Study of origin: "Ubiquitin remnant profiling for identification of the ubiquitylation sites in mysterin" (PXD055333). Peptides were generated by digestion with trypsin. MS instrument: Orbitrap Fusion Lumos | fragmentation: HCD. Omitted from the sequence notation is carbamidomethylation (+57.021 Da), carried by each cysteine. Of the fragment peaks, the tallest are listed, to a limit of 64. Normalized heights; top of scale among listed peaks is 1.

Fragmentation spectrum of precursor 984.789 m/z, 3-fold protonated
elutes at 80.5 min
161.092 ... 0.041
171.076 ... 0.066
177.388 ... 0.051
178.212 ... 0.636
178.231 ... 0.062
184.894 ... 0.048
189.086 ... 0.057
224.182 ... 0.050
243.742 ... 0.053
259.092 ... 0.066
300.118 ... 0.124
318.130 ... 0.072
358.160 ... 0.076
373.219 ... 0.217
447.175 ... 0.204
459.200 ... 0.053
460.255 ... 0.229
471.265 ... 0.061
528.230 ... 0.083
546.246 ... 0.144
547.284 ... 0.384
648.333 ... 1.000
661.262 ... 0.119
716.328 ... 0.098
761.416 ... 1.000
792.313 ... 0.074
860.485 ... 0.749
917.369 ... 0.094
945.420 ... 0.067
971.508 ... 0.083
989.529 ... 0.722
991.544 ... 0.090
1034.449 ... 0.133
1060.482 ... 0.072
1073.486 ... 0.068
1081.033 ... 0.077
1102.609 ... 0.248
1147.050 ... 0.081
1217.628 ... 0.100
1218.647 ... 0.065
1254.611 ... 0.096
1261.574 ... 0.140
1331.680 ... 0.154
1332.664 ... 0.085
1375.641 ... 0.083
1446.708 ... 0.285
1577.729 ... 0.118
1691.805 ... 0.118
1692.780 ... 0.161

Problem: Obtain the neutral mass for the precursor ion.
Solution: 2951.345 Da, obtained as 3 × (m/z − 1.00728).

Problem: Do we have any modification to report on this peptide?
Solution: Yes, the peptide is modified: a diglycine remnant of ubiquitin on K8.

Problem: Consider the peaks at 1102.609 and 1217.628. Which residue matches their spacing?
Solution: Here the gap is 115.019, a match for aspartate (D) with its residue mass of 115.027.

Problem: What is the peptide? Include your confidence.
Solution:
1. STEEVDMK(+114.04)NINMDNDLEVLTSSPTR - 0.99

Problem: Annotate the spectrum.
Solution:
a2 161.092
b2-H2O 171.076
b2 189.086
EE internal 259.092
b3-H2O 300.118
b3 318.130
EEV internal 358.160
y3 373.219
b4 447.175
y4 460.255
b5-H2O 528.230
b5 546.246
y5 547.284
y6 648.333
b6 661.262
y7 761.416
b7 792.313
y8 860.485
b15-NH3^2 917.369
y9-H2O 971.508
y9 989.529
b8 1034.449
y18^2 1081.033
y10 1102.609
y11 1217.628
b10 1261.574
y12 1331.680
y13 1446.708
y14 1577.729
y15 1691.805

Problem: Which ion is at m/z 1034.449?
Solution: The identity of the m/z 1034.449 peak is b8: the first 8 residues (STEEVDMK), charge 1+.